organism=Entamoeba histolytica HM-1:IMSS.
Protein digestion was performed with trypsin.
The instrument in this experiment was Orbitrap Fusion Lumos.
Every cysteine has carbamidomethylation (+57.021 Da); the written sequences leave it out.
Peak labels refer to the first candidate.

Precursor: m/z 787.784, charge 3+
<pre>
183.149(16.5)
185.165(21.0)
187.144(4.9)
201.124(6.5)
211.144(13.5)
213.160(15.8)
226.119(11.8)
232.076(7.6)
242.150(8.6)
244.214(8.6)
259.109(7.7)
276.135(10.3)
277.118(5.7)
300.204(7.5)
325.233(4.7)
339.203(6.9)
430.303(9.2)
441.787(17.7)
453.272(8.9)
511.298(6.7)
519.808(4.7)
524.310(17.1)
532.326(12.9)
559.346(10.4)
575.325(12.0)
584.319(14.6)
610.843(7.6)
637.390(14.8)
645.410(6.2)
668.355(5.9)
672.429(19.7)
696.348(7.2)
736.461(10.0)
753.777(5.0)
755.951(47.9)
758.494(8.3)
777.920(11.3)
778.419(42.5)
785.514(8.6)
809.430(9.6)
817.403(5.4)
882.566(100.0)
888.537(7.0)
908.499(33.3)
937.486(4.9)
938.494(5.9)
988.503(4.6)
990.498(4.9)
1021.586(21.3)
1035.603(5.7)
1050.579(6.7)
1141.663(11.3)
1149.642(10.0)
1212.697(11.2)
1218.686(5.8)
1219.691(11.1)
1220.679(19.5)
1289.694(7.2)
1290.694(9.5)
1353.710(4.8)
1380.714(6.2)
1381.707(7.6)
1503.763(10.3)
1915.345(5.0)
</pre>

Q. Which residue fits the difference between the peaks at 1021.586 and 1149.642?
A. The gap comes to 128.056. The residue that fits is glutamine (Q), residue mass 128.059.

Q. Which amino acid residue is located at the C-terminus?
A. Lysine [K].

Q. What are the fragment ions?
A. y4 430.303, y5 +E 559.346, y6 +I 672.429, y7 +I 785.514, y8 +P 882.566, y8 2+ 441.787, y10 +CV 1141.663, y11 +A 1212.697, b2 +VL 213.160, b5 +AYH 584.319, b8 +PLN 908.499, b9 +I 1021.586, b9 2+ 511.298, b10 +Q 1149.642, b10 2+ 575.325, b11 +A 1220.679, b11 2+ 610.843, b12 +C 1380.714, a2 185.165, int PL-CO 183.149, int PL 211.144, int AC 232.076, int IQ 242.150, int PIIE 453.272, int PIIEA 524.310, int PIIEAL 637.390, b12 M+1 1381.707

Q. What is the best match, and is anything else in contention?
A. VLAYHPLNIQACVPIIEALVK (0.99)

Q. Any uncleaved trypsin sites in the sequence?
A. Zero.

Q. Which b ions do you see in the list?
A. b2, b5, b8, b9, b10, b11 and b12.